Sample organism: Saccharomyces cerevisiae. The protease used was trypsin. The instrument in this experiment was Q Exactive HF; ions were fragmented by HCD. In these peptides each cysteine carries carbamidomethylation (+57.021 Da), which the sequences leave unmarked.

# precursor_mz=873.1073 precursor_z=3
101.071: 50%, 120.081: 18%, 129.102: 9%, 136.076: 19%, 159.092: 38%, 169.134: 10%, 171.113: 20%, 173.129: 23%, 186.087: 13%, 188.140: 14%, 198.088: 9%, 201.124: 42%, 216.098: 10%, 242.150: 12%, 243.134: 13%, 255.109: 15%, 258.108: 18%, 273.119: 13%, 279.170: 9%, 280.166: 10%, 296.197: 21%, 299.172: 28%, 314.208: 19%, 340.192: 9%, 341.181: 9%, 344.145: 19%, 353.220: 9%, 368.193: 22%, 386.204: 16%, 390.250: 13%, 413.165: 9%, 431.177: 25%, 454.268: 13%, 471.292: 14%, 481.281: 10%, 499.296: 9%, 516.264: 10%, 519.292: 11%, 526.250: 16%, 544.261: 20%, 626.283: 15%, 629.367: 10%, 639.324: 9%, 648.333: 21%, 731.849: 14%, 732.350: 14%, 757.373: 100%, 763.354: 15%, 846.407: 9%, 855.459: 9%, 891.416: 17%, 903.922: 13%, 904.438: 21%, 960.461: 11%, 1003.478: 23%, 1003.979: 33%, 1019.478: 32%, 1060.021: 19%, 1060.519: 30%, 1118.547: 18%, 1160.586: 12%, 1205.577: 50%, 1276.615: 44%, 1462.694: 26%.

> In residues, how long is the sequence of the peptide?
It has 23 residues.

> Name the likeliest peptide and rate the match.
{"LGQSLLSLDDIWASVQQDEESRK": "high"}

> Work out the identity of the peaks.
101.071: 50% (immonium Q), 120.081: 18% (?), 129.102: 9% (y_1-H2O), 136.076: 19% (?), 159.092: 38% (immonium W), 169.134: 10% (?), 171.113: 20% (b_2), 173.129: 23% (?), 186.087: 13% (?), 188.140: 14% (?), 198.088: 9% (?), 201.124: 42% (?), 216.098: 10% (?), 242.150: 12% (?), 243.134: 13% (?), 255.109: 15% (internal-GQS-H2O), 258.108: 18% (?), 273.119: 13% (internal-GQS), 279.170: 9% (?), 280.166: 10% (?), 296.197: 21% (internal-SLL-H2O), 299.172: 28% (b_3), 314.208: 19% (internal-SLL), 340.192: 9% (?), 341.181: 9% (?), 344.145: 19% (internal-LDD), 353.220: 9% (?), 368.193: 22% (b_4-H2O), 386.204: 16% (b_4), 390.250: 13% (y_3), 413.165: 9% (?), 431.177: 25% (internal-SLDD), 454.268: 13% (?), 471.292: 14% (?), 481.281: 10% (b_5-H2O), 499.296: 9% (?), 516.264: 10% (?), 519.292: 11% (y_4), 526.250: 16% (?), 544.261: 20% (?), 626.283: 15% (?), 629.367: 10% (?), 639.324: 9% (?), 648.333: 21% (y_5), 731.849: 14% (y_12²⁺), 732.350: 14% (y_12²⁺ M+1), 757.373: 100% (?), 763.354: 15% (y_6), 846.407: 9% (?), 855.459: 9% (?), 891.416: 17% (y_7), 903.922: 13% (?), 904.438: 21% (?), 960.461: 11% (?), 1003.478: 23% (y_17²⁺), 1003.979: 33% (y_17²⁺ M+1), 1019.478: 32% (y_8), 1060.021: 19% (y_18²⁺), 1060.519: 30% (y_18²⁺ M+1), 1118.547: 18% (y_9), 1160.586: 12% (?), 1205.577: 50% (y_10), 1276.615: 44% (y_11), 1462.694: 26% (y_12).

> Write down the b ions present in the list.
b2, b3 and b4.

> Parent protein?
Protein TMA108 (TMA108, P40462), residues 914 to 936.

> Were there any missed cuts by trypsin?
The number of missed sites is 1: after R22.

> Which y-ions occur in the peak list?
y3, y4, y5, y6, y7, y8, y9, y10, y11, y12, y17 and y18.